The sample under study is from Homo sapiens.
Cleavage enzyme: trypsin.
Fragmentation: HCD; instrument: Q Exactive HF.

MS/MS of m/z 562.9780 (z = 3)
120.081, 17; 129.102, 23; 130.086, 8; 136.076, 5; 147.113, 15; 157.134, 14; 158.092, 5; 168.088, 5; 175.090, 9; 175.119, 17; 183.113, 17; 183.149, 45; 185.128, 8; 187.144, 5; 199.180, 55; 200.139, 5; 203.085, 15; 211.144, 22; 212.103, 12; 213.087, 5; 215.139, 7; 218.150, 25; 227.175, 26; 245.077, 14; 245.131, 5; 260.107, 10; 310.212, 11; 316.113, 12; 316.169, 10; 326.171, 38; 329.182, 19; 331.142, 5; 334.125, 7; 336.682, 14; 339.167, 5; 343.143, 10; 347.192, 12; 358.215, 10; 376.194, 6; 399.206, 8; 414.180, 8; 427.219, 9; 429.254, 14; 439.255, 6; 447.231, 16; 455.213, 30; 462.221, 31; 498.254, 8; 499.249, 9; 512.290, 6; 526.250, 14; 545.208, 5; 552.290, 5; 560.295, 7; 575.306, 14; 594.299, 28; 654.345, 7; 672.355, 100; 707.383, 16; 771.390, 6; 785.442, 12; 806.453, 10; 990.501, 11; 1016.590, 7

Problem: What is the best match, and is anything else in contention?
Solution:
- LIMAMQTLIPIDEAK | 0.99

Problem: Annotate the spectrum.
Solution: y1-H2O (129.10) | y1-NH3 (130.09) | y1 (147.11) | int. MA-CO (175.09) | int. IP-CO (183.15) | int. TL-CO (187.14) | a2 (199.18) | y2-H2O (200.14) | int. MA (203.09) | int. IP (211.14) | int. TL (215.14) | y2 (218.15) | b2 (227.18) | int. DE (245.08) | int. IM (245.13) | int. MQ (260.11) | int. DEA (316.11) | int. IMA (316.17) | int. PID (326.17) | y3-H2O (329.18) | int. AMQ (331.14) | int. MAM (334.13) | y6 2+ (336.68) | y3 (347.19) | b3 (358.22) | b4 (429.25) | int. IPID (439.26) | int. PIDE (455.21) | y4 (462.22) | int. PIDEA (526.25) | b5 (560.30) | y5 (575.31) | y6-H2O (654.35) | y6 (672.36) | b7-H2O (771.39) | y7 (785.44)

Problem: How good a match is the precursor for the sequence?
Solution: The computed m/z is 562.9771; the error is therefore +1.5 ppm.

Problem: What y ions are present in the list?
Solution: y1, y2, y3, y4, y5, y6 and y7.

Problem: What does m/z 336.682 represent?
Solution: Ion y6 2+ is the peak at m/z 336.682: the last 6 residues (PIDEAK), charge 2+.